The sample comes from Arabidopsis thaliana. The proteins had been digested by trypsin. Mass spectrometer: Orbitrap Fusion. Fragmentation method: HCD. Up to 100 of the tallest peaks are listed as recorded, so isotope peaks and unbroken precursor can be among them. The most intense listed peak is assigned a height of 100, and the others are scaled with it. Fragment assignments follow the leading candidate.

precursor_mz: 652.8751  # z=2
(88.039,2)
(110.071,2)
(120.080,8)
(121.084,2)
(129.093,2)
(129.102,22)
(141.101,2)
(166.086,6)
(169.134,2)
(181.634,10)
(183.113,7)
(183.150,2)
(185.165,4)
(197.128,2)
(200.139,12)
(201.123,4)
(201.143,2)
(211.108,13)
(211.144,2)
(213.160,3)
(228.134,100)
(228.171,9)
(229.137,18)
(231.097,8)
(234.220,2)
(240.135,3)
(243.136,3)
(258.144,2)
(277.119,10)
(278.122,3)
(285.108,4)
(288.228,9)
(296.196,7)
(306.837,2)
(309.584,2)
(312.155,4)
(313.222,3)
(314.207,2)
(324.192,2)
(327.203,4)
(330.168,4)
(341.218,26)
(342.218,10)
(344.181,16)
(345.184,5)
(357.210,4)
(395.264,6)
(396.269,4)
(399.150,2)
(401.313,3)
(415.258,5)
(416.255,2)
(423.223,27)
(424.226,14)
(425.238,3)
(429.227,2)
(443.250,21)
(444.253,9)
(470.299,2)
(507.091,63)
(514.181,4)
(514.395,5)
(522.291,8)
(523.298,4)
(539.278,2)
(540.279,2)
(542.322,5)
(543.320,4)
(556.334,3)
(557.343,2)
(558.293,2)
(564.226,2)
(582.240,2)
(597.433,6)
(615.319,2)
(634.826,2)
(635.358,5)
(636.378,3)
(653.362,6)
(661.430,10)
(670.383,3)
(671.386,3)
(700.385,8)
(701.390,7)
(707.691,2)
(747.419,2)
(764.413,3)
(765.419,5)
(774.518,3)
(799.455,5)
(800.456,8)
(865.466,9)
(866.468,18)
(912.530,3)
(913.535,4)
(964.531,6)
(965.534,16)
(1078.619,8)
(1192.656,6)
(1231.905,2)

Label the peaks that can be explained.
F immonium = 120.080, F immonium M+1 = 121.084, y1 = 166.086, a2 = 200.139, a2 M+1 = 201.143, b2-NH3 = 211.108, b2 = 228.134, b2 M+1 = 229.137, y2-H2O = 277.119, y2-H2O M+1 = 278.122, int IVT-H2O = 296.196, int VTE-H2O = 312.155, a3 = 313.222, int IVT = 314.207, b3-NH3 = 324.192, int NIV = 327.203, int VTE = 330.168, b3 = 341.218, b3 M+1 = 342.218, int TEI = 344.181, int TEI M+1 = 345.184, int VKE = 357.210, y3 = 423.223, y3 M+1 = 424.226, int IVTE = 443.250, int IVTE M+1 = 444.253, int EIVK = 470.299, y4 = 522.291, y4 M+1 = 523.298, b6 = 670.383, b6 M+1 = 671.386, y6 = 764.413, y7 = 865.466, y8 = 964.531

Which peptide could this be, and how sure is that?
- INIVTEIVKEF, probability 99%

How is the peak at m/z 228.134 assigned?
The peak at m/z 228.134 comes from b2, that is, the first 2 residues (IN), charge 1+.

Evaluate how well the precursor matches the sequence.
The m/z calculates to 652.8767, so the error is -2.4 ppm.

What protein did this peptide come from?
ATP synthase subunit delta, chloroplastic (ATPD, Q9SSS9), residues 132 to 142.

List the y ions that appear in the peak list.
y1, y3, y4, y6, y7 and y8.